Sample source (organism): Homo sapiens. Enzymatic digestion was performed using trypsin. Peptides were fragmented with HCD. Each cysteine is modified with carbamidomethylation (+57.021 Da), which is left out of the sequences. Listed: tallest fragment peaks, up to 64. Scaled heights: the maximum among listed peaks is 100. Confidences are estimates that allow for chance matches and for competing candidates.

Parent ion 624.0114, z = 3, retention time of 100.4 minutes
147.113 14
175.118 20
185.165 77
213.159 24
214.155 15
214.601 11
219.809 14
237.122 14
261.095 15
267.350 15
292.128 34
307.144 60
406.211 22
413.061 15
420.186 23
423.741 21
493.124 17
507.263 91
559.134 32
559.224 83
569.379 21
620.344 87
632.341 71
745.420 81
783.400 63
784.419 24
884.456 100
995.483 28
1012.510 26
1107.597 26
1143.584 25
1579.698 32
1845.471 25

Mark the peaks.
147.113 y1 +K
307.144 y2 +C
406.211 y3 +V
507.263 y4 +T
620.344 y5 +L
783.400 y6 +Y
884.456 y7 +T
1012.510 y8 +Q
213.159 b2 +VI
632.341 b5 +YQQ
745.420 b6 +I
995.483 y8-NH3
1107.597 y9-H2O
185.165 a2
292.128 internal YQ
420.186 internal YQQ

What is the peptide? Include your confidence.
{"VIYQQIIQTYLTVCK": "99%"}

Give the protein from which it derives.
Condensin-2 complex subunit G2 (NCAPG2, Q86XI2), residues 875 to 889.

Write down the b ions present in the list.
b2, b5 and b6.